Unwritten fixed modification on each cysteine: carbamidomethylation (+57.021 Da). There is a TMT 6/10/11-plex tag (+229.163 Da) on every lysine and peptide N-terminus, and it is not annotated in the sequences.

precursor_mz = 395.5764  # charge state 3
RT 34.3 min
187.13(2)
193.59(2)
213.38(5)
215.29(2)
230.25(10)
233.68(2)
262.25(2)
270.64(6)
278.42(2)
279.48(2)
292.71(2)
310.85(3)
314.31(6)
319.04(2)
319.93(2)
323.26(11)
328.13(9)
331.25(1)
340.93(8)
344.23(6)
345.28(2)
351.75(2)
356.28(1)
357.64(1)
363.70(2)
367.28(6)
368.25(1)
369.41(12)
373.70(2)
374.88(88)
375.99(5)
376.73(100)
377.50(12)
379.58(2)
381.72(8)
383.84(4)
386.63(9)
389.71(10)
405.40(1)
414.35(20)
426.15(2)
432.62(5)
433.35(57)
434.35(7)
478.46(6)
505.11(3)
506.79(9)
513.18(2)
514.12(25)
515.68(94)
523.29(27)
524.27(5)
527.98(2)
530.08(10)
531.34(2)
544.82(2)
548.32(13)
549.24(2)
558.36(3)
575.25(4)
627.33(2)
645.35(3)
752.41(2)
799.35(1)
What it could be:
1. RPGPDGK [99%]
Modifications: only the fixed ones | Molecular formula: C46[13C]8H91N13[15N]2O14 | Monoisotopic mass: 1183.7079 Da | Precursor mass error: -0.4 ppm | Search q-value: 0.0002 | Species: Paratrimastix pyriformis | Precursor neutral mass: 1183.707 Da | Order not fixed by the main ion series: P2-G3, G6-K7
Peak assignments:
b5²⁺ or y1: 376.73
y2: 433.35
y3: 548.32
y4²⁺: 323.26
p-H2O³⁺: 389.71
b1: 386.63
y2 M+1: 434.35
y3 M+1: 549.24

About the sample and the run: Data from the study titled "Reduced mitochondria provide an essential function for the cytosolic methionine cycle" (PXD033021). Species sampled: Paratrimastix pyriformis. Sample conditions: material: cells; tmt channels: differential centrifugation subcellular fractions (LOPIT). Digestion of the proteins employed trypsin. MS2 spectra: CID, acquired on Orbitrap Fusion. The fragment scans are low resolution (about ±0.5 m/z).